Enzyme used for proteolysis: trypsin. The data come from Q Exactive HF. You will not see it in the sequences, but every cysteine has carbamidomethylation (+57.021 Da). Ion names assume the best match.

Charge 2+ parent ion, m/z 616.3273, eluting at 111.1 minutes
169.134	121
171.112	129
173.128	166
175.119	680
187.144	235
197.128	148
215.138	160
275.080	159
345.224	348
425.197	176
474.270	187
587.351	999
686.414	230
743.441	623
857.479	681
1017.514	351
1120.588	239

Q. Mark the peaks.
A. 175.12 = y1 +R; 345.22 = y3 +GI; 474.27 = y4 +E; 587.35 = y5 +L; 686.41 = y6 +V; 743.44 = y7 +G; 857.48 = y8 +N; 1017.51 = y9 +C; 215.14 = b2 +LT; 197.13 = b2-18; 187.14 = a2; 171.11 = int GI; 275.08 = int CN

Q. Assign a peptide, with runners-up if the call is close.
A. LTCNGVLEGIR
Chance of being right: 0.99

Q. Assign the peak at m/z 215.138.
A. m/z 215.138 is labelled b2, which refers to the first 2 residues (LT), charge 1+.

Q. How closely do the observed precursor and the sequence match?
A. From the calculated m/z, 616.3268, an error of +0.8 ppm follows.

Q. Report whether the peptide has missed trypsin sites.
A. It has none.